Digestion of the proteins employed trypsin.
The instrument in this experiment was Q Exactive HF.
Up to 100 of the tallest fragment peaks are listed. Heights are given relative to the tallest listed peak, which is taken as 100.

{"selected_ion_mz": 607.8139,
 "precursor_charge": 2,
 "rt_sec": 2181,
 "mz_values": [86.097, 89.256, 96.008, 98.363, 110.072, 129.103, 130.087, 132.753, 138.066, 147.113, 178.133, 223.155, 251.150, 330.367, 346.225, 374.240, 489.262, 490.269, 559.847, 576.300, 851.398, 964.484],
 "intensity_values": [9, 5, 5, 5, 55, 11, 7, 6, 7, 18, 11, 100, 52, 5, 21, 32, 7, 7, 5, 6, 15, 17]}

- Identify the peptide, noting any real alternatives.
  HIISGMSN(deam)GAVK
Conf.: 98%

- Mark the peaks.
  y1 (147.11); y4 (374.24); y5 (489.26); y6 (576.30); y9 (851.40); y10 (964.48); b2 (251.15); y1-18 (129.10); y1-17 (130.09); b3-18 (346.23); a2 (223.16); imm. L/I (86.10); imm. H (110.07)

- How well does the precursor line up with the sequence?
  Referenced to the computed m/z of 607.8135, the error is +0.6 ppm.

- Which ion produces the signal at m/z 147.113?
  The m/z 147.113 peak is y1, meaning the last residue (K), charge 1+.

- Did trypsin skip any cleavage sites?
  Missed cleavages: none.